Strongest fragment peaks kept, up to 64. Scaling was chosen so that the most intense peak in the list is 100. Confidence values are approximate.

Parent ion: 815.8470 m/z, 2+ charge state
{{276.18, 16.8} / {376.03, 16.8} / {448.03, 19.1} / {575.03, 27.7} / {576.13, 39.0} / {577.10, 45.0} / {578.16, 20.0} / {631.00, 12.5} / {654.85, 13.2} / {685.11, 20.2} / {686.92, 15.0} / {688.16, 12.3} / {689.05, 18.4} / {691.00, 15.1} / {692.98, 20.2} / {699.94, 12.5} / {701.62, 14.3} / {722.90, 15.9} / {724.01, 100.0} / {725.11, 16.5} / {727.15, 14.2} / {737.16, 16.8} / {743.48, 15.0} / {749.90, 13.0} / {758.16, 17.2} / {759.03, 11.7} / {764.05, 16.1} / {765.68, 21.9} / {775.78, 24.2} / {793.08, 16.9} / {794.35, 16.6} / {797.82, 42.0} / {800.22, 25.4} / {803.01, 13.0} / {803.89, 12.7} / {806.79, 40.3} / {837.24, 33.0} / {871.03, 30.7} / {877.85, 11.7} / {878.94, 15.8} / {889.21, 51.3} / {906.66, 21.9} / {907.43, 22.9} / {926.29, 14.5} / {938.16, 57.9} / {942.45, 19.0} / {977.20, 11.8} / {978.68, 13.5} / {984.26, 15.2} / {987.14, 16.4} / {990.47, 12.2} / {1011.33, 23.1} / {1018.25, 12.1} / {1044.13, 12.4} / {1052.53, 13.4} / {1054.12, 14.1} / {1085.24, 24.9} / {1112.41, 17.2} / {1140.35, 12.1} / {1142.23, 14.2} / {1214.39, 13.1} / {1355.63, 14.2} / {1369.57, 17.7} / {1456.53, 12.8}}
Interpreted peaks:
mz,ion
276.18,y2 +TR
448.03,y4 +GD
577.10,y5 +E
724.01,y6 +F
837.24,y7 +I
938.16,y8 +T
1085.24,y9 +F
1214.39,y10 +E
692.98,b5
1054.12,b8 +TIF
1456.53,b12
889.21,b7-H2O
806.79,prec-H2O++
578.16,y5 iso1
725.11,y6 iso1
First choice: MGC(+125.05)EFTIFEGDTR, confident, 99%
PTMs: N-ethylmaleimide on C3
Theoretical neutral mass: 1629.6803 Da
Intensity explained: 36%
Cleavages seen: 9 of 12
Measured neutral mass: 1629.679 Da
Order taken from the database: M1-C3, G10-D11

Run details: Proteins were subjected to digestion with trypsin. Fragmentation: CID; instrument: Orbitrap Fusion Lumos. Fragment tolerance: 0.5 m/z.